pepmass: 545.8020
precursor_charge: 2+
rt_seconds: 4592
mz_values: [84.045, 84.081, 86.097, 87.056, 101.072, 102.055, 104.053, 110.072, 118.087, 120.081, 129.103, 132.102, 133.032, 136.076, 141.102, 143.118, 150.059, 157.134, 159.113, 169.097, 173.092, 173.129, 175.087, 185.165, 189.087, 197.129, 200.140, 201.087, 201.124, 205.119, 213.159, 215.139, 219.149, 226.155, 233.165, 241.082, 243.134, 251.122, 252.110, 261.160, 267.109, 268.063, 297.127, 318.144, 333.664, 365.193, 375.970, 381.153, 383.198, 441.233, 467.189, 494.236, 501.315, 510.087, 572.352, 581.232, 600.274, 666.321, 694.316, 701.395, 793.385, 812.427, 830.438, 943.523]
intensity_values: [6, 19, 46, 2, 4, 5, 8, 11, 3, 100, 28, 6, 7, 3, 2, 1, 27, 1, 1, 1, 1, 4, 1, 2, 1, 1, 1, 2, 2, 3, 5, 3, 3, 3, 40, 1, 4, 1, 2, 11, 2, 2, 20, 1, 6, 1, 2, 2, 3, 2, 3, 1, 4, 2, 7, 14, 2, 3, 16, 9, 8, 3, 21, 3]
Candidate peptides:
1. FLEEANRVL (99%)
Chemical formula: C49H79N13O15; Calculated mass: 1089.5819 Da; Error: +7.0 ppm; Matched intensity: 54%; From protein: Ribosomal RNA-processing protein 8 (RRP8, O43159); Position in protein: 374-382
Fragment assignments: 120.081 imm F, 86.097 imm L/I, 233.165 a2, 830.438 y7, 261.160 b2, 701.395 y6, 572.352 y5, 132.102 y1, 84.045 imm E-H2O, 213.159 y2-H2O, 102.055 imm E, 243.134 int. LE, 501.315 y4, 812.427 y7-H2O, 215.139 int. LE-CO, 943.523 y8, 87.056 imm N, 201.087 int. EA, 173.092 int. EA-CO

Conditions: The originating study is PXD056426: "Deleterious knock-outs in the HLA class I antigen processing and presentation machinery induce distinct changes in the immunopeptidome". The specimen is from Homo sapiens. Sample conditions: strain: HAP1; material: cultured cells; extract: HLA class I immunopeptides (W6/32 immunoprecipitation). These are peptides measured without any protease digest. Acquired on Q Exactive HF with HCD.